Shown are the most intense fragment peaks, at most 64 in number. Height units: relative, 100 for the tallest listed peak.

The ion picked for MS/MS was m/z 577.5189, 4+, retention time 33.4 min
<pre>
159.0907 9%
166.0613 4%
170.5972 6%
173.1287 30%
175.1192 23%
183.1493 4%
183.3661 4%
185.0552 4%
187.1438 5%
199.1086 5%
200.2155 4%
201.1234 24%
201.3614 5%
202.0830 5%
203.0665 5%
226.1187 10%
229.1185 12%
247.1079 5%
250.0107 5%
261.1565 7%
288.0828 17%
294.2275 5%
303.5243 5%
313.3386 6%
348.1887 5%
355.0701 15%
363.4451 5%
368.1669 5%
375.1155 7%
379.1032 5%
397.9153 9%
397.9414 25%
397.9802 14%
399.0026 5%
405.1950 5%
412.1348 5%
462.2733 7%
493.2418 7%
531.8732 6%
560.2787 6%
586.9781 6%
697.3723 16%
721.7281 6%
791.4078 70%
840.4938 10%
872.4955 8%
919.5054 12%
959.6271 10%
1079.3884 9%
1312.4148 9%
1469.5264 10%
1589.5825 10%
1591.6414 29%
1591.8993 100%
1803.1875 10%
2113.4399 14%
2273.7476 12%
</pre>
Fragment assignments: {"791.41": "y6", "173.13": "a2", "201.12": "b2", "175.12": "y1", "288.08": "int. DGD", "919.51": "y7", "375.12": "int. SDGD"}
Candidate: LSDGDLTC(+57.02)THC(+57.02)QKPLNYER
Conf.: uncertain

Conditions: The sample was obtained from Schistosoma mansoni. Experimental condition: material: esophageal fragment; time: adult, 45 days after mouse infection. Enzyme: trypsin.